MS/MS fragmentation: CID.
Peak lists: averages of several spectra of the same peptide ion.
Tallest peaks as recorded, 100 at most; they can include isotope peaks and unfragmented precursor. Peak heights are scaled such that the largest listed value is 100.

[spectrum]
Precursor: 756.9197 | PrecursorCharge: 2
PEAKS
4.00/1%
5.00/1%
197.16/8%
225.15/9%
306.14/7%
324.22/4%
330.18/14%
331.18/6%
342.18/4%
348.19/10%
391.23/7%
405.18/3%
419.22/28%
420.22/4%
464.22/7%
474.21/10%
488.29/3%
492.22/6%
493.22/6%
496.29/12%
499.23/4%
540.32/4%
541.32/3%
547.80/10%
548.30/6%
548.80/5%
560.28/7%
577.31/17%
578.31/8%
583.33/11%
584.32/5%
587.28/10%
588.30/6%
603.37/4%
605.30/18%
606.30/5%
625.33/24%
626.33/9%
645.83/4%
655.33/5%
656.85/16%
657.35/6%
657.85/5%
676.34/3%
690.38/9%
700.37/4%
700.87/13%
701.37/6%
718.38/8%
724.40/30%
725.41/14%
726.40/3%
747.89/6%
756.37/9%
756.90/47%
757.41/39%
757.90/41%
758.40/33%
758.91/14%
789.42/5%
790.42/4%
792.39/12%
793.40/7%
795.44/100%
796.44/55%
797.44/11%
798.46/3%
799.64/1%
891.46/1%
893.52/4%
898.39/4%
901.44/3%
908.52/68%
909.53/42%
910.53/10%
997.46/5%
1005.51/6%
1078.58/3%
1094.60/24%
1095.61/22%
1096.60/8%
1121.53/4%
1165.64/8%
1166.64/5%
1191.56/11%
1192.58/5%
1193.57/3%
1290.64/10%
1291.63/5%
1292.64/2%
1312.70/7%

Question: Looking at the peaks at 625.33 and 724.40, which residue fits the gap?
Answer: The peaks are 99.07 apart, matching valine (V) with residue mass 99.07.

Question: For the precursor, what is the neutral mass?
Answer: Applying (m/z − 1.00728) × 2 yields 1511.825 Da.

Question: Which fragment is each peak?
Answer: 496.29 [y4], 625.33 [y5 +E], 724.40 [y6 +V], 795.44 [y7 +A], 908.52 [y8 +I], 1094.60 [y9 +W], 547.80 [y9(2+)], 1165.64 [y10 +A], 583.33 [y10(2+)], 1312.70 [y11 +F], 656.85 [y11(2+)], 700.37 [y12(2+) +S], 348.19 [b3 +LSF], 419.22 [b4 +A], 605.30 [b5 +W], 718.38 [b6 +I], 789.42 [b7 +A], 330.18 [b3-18], 587.28 [b5-18], 391.23 [a4], 577.31 [a5], 690.38 [a6], 747.89 [parent-18(2+)], 756.90 [parent(2+)], 306.14 [internal SFA], 492.22 [internal SFAW], 331.18 [b3-18 isotope], 420.22 [b4 isotope], 548.30 [y9(2+) isotope], 548.80 [y9(2+) 2nd isotope], 578.31 [a5 isotope], 606.30 [b5 isotope], 626.33 [y5 isotope], 657.35 [y11(2+) isotope], 657.85 [y11(2+) 2nd isotope], 725.41 [y6 isotope], 726.40 [y6 2nd isotope], 757.41 [parent(2+) isotope], 790.42 [b7 isotope], 796.44 [y7 isotope], 797.44 [y7 2nd isotope], 909.53 [y8 isotope], 910.53 [y8 2nd isotope], 1095.61 [y9 isotope], 1096.60 [y9 2nd isotope], 1166.64 [y10 isotope]

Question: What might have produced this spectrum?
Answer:
  LSFAWIAVEHLAR, 0.99

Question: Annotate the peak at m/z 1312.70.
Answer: The peak at m/z 1312.70 is y11: the last 11 residues (FAWIAVEHLAR), charge 1+.

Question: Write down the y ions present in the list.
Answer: y4, y5, y6, y7, y8, y9, y10, y11 and y12.

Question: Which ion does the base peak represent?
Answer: Peak at m/z 795.44, assigned y7: the last 7 residues (AVEHLAR), charge 1+.

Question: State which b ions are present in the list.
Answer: b3, b4, b5, b6 and b7.